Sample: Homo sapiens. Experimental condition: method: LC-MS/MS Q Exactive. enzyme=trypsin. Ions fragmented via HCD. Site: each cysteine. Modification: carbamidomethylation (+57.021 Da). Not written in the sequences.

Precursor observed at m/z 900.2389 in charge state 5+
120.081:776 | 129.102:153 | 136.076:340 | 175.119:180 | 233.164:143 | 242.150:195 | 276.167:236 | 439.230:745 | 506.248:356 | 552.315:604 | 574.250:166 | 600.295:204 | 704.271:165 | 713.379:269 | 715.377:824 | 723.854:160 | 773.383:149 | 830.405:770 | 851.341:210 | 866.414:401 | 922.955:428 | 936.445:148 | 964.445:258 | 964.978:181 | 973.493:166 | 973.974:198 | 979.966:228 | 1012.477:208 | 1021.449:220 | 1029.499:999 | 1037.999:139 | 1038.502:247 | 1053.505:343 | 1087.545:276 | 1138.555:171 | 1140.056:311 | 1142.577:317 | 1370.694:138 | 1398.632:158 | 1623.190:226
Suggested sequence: LFMHALKMDPDFVDALTEFGIFSEEDKDIIQADYLYTR
Conf.: confident, 99%
Molecular formula: C206H306N46O63S2
Matched intensity: 86%
Protein: Protein adenylyltransferase FICD (FICD, Q9BVA6)
Protein's organism: Homo sapiens
Peak labels: 175.119 y1, 276.167 y2, 439.230 y3, 552.315 y4, 715.377 y5, 830.405 y6, 1029.499 y8, 1142.577 y9, 1370.694 y11, 936.445 y15(2+), 979.966 y16(2+), 1053.505 y17(2+), 1138.555 y19(2+), 600.295 b5, 713.379 b6, 1087.545 b9, 723.854 b12(2+), 773.383 b13(2+), 866.414 b15(2+), 922.955 b16(2+), 1037.999 b18(2+), 1140.056 b20(2+), 1012.477 y8-NH3, 506.248 y8-H2O(2+), 964.978 b17-NH3(2+), 233.164 a2, 242.150 int. IQ, 574.250 int. PDFVD, 120.081 Imm-F, 136.076 Imm-Y, 1038.502 b18(2+) M+1